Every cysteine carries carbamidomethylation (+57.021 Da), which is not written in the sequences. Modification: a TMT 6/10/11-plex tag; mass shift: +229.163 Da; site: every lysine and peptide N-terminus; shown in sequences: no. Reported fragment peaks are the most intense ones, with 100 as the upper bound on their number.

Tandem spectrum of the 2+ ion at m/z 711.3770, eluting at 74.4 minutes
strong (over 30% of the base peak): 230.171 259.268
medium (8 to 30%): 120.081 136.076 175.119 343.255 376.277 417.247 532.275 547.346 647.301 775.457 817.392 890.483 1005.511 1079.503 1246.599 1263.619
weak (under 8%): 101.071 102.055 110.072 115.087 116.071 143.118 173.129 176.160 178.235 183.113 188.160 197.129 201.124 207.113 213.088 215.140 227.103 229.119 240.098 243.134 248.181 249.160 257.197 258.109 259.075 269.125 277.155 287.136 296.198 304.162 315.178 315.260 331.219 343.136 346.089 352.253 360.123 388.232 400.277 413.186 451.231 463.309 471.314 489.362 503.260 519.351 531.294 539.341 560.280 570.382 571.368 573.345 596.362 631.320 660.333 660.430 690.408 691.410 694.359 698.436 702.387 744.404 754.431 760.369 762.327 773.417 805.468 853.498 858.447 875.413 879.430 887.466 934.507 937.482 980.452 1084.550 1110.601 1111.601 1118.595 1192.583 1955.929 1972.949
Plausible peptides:
1) LGFLDDDIER (confident)
Molecular formula: C60[13C]4H101N14[15N]O21; Calculated mass: 1420.7401 Da; Precursor mass error: -0.5 ppm; Cleavages seen: 9 of 9; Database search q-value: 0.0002; Protein match: Uncharacterized protein YqaP (yqaP, P45913); Protein's organism: Bacillus subtilis
Peak identities: {"175.119": "y1", "304.162": "y2", "417.247": "y3", "532.275": "y4", "647.301": "y5", "762.327": "y6", "875.413": "y7", "1079.503": "y9", "343.255": "b1", "400.277": "b2", "547.346": "b3", "660.430": "b4", "775.457": "b5", "890.483": "b6", "1005.511": "b7", "1118.595": "b8", "287.136": "y2-17", "315.260": "a1", "519.351": "a3", "346.089": "DDD internal", "102.055": "immonium E", "120.081": "immonium F", "230.171": "tag ion"}

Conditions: Organism: Bacillus subtilis PY79. Cleaved with trypsin. The peptides were measured on Orbitrap Fusion.